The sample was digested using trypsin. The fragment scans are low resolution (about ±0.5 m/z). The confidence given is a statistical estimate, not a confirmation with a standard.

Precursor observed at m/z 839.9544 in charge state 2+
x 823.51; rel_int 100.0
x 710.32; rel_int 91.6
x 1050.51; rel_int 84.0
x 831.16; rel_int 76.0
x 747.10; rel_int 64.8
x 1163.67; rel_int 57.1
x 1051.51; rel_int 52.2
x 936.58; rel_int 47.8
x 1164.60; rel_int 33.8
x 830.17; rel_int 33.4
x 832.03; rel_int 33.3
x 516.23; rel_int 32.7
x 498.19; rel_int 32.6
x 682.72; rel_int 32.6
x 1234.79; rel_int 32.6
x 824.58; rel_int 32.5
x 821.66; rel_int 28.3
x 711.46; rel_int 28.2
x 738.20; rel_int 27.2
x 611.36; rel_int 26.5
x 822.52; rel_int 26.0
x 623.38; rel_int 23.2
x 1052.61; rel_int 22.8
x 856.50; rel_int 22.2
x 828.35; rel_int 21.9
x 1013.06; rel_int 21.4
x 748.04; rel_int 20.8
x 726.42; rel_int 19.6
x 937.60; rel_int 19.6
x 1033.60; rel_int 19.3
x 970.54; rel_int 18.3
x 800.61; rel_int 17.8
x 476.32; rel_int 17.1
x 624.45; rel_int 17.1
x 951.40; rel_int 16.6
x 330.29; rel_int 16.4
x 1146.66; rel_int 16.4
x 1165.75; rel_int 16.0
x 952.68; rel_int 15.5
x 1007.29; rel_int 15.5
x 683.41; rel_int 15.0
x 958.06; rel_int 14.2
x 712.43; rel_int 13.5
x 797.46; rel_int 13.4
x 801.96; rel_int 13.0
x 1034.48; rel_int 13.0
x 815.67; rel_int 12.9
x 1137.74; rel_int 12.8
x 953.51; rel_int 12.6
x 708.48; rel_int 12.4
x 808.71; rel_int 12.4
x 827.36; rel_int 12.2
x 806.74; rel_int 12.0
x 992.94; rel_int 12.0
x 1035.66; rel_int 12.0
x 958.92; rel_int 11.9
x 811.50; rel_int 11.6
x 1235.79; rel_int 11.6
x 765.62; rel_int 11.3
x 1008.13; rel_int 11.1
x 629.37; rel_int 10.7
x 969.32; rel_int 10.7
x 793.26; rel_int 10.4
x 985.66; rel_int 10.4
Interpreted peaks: 476.32 -> y4; 623.38 -> y5 +F; 710.32 -> y6 +S; 823.51 -> y7 +L; 936.58 -> y8 +I; 1050.51 -> y9 +N; 1163.67 -> y10 +L; 1234.79 -> y11 +A; 682.72 -> y12^2 +E; 747.10 -> y13^2 +E; 516.23 -> b5; 629.37 -> b6 +L; 856.50 -> b8 +NI; 1033.60 -> y9-NH3; 1146.66 -> y10-NH3; 498.19 -> b5-H2O; 611.36 -> b6-H2O; 726.42 -> b7-NH3; 831.16 -> prec-H2O^2; 711.46 -> y6 isotope; 824.58 -> y7 isotope; 937.60 -> y8 isotope; 1034.48 -> y9-NH3 isotope; 1051.51 -> y9 isotope; 1164.60 -> y10 isotope; 1235.79 -> y11 isotope
ID: SVEEALNILSFSNKK [very strong, 99%]
PTMs: none
Formula: C74H123N19O25
Matched intensity: 61%
Bonds covered: 10 of 14
Residues the ladder does not order: S1-V2, S12-K15